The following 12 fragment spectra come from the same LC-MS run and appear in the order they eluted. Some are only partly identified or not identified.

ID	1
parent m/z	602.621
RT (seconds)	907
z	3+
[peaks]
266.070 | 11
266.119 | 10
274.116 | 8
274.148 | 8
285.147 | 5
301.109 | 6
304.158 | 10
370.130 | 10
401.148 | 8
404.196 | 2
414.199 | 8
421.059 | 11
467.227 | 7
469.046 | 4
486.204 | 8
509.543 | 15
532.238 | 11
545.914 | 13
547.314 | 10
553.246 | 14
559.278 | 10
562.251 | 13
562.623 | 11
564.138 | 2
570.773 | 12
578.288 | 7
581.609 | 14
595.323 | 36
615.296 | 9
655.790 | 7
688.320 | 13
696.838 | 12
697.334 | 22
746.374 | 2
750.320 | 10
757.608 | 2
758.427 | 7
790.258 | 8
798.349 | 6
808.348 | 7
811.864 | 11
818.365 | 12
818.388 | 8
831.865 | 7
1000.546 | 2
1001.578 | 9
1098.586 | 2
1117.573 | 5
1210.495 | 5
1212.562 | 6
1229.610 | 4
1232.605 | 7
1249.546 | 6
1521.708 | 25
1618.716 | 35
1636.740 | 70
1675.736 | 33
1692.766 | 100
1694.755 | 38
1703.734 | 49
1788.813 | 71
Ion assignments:
y2	304.158
b4	414.199
y3	467.227
y4-NH3	578.288
y4	595.323
y9++	615.296
y10-NH3++	688.320
y10++	696.838
y12++	818.365
y9-NH3	1212.562
y9	1229.610
y11	1521.708
y12-NH3	1618.716
y13-NH3	1675.736
y13	1692.766
Proposed peptide: LGNEYNDNKYKYER - 99%
Protein: Outer membrane protein, cobalt-zinc-cadmium efflux system (SAMN05444388_10747, A0A1M5QJG1)
Residues whose order the peaks leave open: N6-Y10, E13-R14

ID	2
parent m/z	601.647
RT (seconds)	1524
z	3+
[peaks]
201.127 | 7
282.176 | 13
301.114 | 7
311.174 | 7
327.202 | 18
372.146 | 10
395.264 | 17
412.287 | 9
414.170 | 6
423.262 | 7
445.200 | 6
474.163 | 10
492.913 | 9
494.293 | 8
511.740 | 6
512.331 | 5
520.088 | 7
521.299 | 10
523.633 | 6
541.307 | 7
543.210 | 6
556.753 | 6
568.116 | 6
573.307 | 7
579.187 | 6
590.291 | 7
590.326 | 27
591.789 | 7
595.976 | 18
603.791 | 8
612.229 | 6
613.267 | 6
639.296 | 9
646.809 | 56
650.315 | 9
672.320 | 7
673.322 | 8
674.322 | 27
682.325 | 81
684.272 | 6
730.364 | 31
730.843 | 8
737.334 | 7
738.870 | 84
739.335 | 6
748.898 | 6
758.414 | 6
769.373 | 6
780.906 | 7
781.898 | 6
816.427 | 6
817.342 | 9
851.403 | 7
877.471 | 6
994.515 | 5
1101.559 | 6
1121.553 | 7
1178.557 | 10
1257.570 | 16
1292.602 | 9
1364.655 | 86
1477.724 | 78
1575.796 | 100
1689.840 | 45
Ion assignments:
internal-NGE	301.114
b3	327.202
b4-NH3	423.262
y14+++	492.913
b5-NH3	494.293
y5-NH3	573.307
y5	590.326
precursor-NH3+++	595.976
y12++	646.809
y13-H2O++	673.322
y13++	682.325
y14-NH3++	730.364
y14++	738.870
y7-H2O	758.414
y8	877.471
y10	1121.553
y11	1178.557
y12	1292.602
y15	1575.796
y16	1689.840
Proposed peptide: LNVIANGEDTSVNKNSK - 99%
Protein: OmpA-OmpF porin, OOP family (SAMN05444388_104169, A0A1M6V170)
Residues whose order the peaks leave open: E8-D9, T10-V12, N13-K17

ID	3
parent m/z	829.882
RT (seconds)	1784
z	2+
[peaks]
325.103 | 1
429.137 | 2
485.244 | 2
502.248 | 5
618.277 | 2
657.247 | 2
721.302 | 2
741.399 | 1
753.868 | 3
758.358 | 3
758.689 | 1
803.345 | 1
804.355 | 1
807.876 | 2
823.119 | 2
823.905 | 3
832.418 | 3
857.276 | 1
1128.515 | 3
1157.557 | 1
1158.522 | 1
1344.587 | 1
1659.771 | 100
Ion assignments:
y4	502.248
b7	741.399
y6	803.345
y11	1344.587
Proposed peptide: TGRPETVDWDEPEK - 90%
Protein: Lipoyl synthase (lipA, A5FNF9)
Residues whose order the peaks leave open: T1-R3, P4-V7, W9-D10, E11-K14

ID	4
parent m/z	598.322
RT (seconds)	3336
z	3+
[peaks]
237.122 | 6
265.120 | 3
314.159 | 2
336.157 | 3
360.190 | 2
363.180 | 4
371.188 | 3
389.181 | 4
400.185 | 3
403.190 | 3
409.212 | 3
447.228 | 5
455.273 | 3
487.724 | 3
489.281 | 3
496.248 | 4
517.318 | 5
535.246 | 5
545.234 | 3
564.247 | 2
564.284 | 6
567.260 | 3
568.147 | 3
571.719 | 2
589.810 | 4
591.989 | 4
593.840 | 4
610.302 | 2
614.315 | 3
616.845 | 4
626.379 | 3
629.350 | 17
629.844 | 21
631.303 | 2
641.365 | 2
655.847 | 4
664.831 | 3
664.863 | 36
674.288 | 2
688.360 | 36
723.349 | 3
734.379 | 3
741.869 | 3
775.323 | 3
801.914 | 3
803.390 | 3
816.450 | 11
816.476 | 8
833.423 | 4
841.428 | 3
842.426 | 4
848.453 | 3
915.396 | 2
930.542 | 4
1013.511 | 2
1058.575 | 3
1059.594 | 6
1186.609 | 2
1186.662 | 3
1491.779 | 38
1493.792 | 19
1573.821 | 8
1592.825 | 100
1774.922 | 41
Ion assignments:
internal-TY-CO	237.122
internal-TY	265.120
internal-TYA	336.157
internal-AAQE	400.185
b4-H2O	447.228
y5-NH3	614.315
y11++	629.350
y12-H2O++	655.847
y12++	664.863
y6	688.360
y7	816.450
y9	1058.575
y10	1186.662
y13	1491.779
y14	1592.825
Proposed peptide: SLTYAAQELKGDELVR - 99%
Protein: TonB-linked outer membrane protein, SusC/RagA family (SAMN05444388_10228, A0A1M5IBV6)
Residues whose order the peaks leave open: S1-L2, E8-L9, G11-R16

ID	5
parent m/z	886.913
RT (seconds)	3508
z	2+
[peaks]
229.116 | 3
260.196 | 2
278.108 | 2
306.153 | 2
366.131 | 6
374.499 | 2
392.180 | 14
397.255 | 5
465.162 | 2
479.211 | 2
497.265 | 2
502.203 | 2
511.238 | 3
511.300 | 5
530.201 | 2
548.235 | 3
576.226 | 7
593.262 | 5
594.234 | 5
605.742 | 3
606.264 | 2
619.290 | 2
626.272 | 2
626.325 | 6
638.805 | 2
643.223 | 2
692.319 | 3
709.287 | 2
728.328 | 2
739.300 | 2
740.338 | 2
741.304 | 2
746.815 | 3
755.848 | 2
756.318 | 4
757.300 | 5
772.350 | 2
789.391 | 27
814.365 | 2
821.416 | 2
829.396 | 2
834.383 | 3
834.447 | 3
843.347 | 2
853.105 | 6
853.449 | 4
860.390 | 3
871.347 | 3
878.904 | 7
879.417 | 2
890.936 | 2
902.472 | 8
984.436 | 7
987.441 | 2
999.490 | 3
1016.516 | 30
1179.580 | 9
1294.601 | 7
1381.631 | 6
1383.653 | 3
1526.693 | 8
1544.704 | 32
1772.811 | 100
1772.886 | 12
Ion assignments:
b2	229.116
y2	260.196
internal-YSD	366.131
b3	392.180
y3	397.255
b4	479.211
y4	511.300
internal-YDNH	530.201
b5-H2O	576.226
b5	594.234
y5	626.325
y10-H2O++	638.805
b6-H2O	739.300
b6	757.300
y6-NH3	772.350
y6	789.391
y13++	829.396
a7	843.347
b7	871.347
y7	902.472
b8	984.436
y8-NH3	999.490
y8	1016.516
y9	1179.580
y10	1294.601
y11	1381.631
y12-H2O	1526.693
y12	1544.704
precursor	1772.811
Proposed peptide: DLYSDYNIYDNHLK - 99%
Residues whose order the peaks leave open: L13-K14

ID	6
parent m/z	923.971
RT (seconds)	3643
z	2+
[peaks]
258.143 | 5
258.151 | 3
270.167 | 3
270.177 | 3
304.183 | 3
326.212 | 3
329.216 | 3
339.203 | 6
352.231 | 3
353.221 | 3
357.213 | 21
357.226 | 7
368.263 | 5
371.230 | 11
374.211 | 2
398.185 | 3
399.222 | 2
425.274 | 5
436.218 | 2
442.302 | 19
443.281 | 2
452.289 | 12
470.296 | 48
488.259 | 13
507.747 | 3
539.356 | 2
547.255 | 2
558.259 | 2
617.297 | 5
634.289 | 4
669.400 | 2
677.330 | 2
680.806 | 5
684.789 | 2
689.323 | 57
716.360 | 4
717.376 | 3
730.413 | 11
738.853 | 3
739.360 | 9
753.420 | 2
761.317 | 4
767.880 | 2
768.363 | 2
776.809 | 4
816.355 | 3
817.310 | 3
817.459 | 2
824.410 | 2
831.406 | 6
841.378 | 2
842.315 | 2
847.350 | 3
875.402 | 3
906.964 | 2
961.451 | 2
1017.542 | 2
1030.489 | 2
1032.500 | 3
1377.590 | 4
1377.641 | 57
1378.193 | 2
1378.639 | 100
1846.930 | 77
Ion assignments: none made
Proposed peptide: unassigned

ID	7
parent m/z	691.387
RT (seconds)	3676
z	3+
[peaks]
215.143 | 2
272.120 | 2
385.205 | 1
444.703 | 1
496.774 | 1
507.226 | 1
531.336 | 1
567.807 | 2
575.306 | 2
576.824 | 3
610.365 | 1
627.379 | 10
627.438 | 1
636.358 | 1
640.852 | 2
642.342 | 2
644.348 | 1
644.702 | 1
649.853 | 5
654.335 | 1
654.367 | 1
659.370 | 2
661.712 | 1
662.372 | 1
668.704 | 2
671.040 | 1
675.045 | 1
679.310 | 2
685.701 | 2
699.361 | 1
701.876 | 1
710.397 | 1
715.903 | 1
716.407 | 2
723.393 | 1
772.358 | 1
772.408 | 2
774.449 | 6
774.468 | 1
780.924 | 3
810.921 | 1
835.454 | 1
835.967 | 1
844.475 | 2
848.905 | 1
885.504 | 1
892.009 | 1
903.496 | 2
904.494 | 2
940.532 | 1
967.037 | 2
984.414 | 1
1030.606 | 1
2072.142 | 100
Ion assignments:
b3	272.120
b4	385.205
b11-NH3++	576.824
y5-NH3	610.365
y5	627.379
b12-H2O++	640.852
b6	642.342
b12++	649.853
precursor-NH3+++	685.701
y12++	715.903
y12++ isotope	716.407
b13++	723.393
y6	774.449
y14-H2O++	835.454
y14-NH3++	835.967
y14++	844.475
y15-H2O++	892.009
y7	903.496
y7 isotope	904.494
b9	940.532
precursor	2072.142
Proposed peptide: AAEIKEKLGTQEFPEILR - 90%
Residues whose order the peaks leave open: A1-E3, K5-E6, K7-G9, T10-Q11, P14-R18

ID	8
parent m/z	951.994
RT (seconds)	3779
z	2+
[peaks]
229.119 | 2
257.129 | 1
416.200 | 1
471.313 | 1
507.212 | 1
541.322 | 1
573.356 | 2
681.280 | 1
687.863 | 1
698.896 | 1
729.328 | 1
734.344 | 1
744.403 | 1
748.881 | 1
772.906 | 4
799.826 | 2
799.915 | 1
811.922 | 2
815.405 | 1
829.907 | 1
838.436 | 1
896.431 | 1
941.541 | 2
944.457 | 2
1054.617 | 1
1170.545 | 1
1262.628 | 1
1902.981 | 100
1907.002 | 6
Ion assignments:
b4	507.212
y5	573.356
y12++	698.896
y14-H2O++	811.922
y8	941.541
y9	1054.617
precursor	1902.981
Proposed peptide: YVEDNDIIRPDDLVVK - 90%
Residues whose order the peaks leave open: Y1-D4, N5-I7, R9-D11, D12-K16

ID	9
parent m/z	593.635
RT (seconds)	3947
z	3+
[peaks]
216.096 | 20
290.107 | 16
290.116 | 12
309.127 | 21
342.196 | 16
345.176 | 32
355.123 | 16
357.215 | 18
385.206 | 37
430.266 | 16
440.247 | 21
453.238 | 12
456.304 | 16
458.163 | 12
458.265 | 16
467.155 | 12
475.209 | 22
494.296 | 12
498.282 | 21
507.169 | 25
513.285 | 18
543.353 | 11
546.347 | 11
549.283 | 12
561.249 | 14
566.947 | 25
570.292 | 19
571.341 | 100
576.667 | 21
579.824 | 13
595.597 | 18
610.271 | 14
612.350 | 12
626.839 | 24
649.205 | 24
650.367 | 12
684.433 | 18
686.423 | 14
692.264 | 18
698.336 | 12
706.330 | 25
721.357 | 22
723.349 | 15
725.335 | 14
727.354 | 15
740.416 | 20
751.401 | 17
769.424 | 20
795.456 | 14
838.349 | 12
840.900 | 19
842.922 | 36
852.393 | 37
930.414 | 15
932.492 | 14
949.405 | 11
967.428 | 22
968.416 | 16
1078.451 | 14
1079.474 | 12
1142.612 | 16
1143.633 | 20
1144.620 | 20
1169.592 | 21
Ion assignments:
b3	345.176
internal-KDI	357.215
a4	430.266
b4-H2O	440.247
b4	458.265
y7-NH3++	475.209
a5	543.353
b5	571.341
b6	684.433
y5-NH3	706.330
y5	723.349
b7-H2O	795.456
y6	852.393
y7-NH3	949.405
y8-NH3	1078.451
Proposed peptide: TKDILIENEFDWQK - 90%
Protein: WbqC-like protein family protein (SAMN05444388_103190, A0A1M5KS47)
Residues whose order the peaks leave open: T1-D3, E7-N8, F10-K14

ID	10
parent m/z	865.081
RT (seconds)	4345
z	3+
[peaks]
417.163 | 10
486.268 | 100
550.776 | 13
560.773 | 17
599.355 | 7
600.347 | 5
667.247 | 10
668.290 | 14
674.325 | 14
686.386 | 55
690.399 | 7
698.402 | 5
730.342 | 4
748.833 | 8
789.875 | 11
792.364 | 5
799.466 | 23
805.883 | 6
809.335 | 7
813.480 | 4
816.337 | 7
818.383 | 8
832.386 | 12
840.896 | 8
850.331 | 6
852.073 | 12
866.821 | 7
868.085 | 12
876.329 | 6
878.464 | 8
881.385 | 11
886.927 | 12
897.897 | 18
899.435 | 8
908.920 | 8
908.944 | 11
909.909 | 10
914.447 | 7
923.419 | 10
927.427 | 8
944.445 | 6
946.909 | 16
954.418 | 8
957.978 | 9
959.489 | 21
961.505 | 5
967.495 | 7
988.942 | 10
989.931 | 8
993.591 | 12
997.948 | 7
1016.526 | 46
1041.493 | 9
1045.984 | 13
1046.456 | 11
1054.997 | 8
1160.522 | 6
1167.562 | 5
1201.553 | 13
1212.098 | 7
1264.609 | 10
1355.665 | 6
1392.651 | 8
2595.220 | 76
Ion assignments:
y4	486.268
b9++	550.776
y5	599.355
y6	686.386
y7	799.466
b15++	897.897
b8	914.447
b16++	954.418
y8	959.489
b17-H2O++	988.942
b17++	997.948
y9	1016.526
b18-NH3++	1045.984
b20++	1160.522
b21-NH3++	1201.553
Proposed peptide: IVKEEGEEWSFNEGC[+57.0215]LSIPDVR - 90%
Protein: Peptide deformylase (def, A5FGV5)
Residues whose order the peaks leave open: I1-E8, S10-E13, P19-D20, V21-R22

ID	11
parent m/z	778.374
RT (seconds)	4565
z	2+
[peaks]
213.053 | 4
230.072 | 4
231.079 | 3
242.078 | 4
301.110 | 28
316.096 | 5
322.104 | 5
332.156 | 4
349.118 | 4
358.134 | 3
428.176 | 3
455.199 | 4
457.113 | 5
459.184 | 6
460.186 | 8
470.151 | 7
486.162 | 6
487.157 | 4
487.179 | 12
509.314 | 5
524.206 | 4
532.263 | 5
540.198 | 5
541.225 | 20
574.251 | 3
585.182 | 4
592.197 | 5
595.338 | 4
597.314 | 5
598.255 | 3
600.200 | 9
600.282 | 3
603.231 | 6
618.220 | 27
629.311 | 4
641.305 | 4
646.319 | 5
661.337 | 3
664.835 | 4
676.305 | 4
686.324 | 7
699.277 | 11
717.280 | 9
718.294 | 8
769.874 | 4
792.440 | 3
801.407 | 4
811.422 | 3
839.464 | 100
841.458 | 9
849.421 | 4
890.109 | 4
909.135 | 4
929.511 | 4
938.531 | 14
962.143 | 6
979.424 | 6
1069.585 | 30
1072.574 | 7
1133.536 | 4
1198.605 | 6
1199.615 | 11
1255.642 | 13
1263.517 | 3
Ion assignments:
b2-NH3	213.053
b3	301.110
b4	358.134
a5	459.184
b5-NH3	470.151
b5	487.179
y5	595.338
b6-H2O	600.200
b6	618.220
b7-H2O	699.277
b7	717.280
precursor-NH3++	769.874
y7	839.464
y8	938.531
y9	1069.585
y10	1198.605
y11	1255.642
Proposed peptide: NDAGEMVPFSTFIK - 90%
Residues whose order the peaks leave open: N1-A3, P8-F9, S10-K14

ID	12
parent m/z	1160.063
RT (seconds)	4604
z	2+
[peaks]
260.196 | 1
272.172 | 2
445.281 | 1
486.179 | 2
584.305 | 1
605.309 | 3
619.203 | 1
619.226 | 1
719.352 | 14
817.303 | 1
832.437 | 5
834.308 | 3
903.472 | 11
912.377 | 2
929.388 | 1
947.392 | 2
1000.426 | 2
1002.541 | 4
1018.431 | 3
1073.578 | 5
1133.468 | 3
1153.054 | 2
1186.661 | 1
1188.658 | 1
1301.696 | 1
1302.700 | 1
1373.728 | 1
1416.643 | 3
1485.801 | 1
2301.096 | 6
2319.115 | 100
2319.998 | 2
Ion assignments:
y2	260.196
y4	445.281
b5-H2O	486.179
y5	605.309
b6	619.226
y6	719.352
y7	832.437
b8	834.308
y8	903.472
b9-H2O	929.388
b9	947.392
b10-H2O	1000.426
y9	1002.541
b10	1018.431
y10	1073.578
b11	1133.468
y11	1186.661
y12	1301.696
y12 isotope	1302.700
b14	1416.643
y14	1485.801
precursor	2319.115
Proposed peptide: SGETEDNTIADLAVALNC[+57.0215]GQIK - 99%
Protein: Enolase (eno, A5FN12)
Residues whose order the peaks leave open: S1-D6, N7-T8, G19-Q20, I21-K22

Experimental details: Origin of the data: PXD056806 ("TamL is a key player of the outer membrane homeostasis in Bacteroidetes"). The sample was obtained from Flavobacterium johnsoniae. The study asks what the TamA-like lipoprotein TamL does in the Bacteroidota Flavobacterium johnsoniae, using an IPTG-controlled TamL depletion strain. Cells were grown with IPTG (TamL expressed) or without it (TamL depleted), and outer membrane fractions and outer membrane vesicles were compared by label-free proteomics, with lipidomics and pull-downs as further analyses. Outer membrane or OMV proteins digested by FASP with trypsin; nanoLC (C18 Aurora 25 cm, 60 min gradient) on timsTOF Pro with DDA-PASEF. Sample conditions: medium: CYE medium. Protease used: trypsin. The mass spectrometer was timsTOF Pro.